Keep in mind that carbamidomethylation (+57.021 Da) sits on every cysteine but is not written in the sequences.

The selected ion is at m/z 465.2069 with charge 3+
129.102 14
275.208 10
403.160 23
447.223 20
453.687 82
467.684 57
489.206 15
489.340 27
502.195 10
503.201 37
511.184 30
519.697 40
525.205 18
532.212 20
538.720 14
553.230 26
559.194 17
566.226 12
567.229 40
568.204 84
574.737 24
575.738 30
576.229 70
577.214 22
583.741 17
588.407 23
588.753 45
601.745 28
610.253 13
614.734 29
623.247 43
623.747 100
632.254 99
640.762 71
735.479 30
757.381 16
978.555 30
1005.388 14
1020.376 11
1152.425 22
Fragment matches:
y1-H2O: 129.102
y9-H2O 2+: 525.205
y10-H2O 2+: 574.737
y10 2+: 583.741
y11-NH3 2+: 632.254
y11 2+: 640.762
b8: 1005.388
Putative peptide: INVYYNEAAGNK with a calcium ion in place of two protons (+37.947 Da); the site is not settled
Conf.: 30%
Other candidates: anything else (70%)
Neutral mass: 1392.599 Da

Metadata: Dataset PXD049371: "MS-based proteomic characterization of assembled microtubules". Sample origin: Bos taurus. The sample: material: purified brain tubulin; treatment: none (purified tubulin). The protein sample was treated with trypsin for digestion. Spectrometer: Q Exactive HF.